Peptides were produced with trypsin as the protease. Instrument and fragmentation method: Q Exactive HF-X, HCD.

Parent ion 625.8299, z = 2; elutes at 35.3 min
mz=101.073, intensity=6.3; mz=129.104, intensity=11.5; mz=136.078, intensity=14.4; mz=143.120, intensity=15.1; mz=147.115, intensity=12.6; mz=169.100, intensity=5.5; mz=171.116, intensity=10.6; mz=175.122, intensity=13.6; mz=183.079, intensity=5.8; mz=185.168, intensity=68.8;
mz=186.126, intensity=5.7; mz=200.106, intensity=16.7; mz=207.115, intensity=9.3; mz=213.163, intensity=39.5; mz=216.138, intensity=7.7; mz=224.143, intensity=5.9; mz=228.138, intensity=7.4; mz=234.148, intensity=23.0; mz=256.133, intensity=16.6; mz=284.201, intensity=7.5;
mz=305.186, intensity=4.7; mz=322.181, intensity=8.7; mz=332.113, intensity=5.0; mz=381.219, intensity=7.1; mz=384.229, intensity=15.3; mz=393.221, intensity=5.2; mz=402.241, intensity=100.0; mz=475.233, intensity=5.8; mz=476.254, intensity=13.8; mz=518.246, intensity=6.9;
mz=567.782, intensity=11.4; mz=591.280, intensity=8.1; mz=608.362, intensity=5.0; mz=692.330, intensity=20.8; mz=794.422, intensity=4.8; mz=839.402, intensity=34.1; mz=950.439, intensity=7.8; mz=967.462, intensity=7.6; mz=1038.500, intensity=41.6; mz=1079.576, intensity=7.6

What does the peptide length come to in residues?
Length: 12 residues.

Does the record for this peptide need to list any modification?
None to report.

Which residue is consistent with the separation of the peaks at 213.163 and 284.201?
Between the peaks lies a gap of 71.038, matching alanine (A), for which the residue mass is 71.037.

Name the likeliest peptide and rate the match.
{"VIAQFTDGNASK": 0.99}

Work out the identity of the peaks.
101.07 (imm(Q)); 129.10 (y1-18); 147.12 (y1); 185.17 (a2); 200.11 (internal AQ); 213.16 (b2); 216.14 (y2-18); 234.15 (y2); 284.20 (b3); 305.19 (y3); 475.23 (y9-18^2); 476.25 (y5); 567.78 (y11-17^2); 591.28 (y6); 692.33 (y7); 839.40 (y8); 950.44 (y9-17); 967.46 (y9); 1038.50 (y10)

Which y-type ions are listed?
y1, y2, y3, y5, y6, y7, y8, y9 and y10.

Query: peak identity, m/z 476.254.
m/z 476.254: y5, the last 5 residues (GNASK), charge 1+.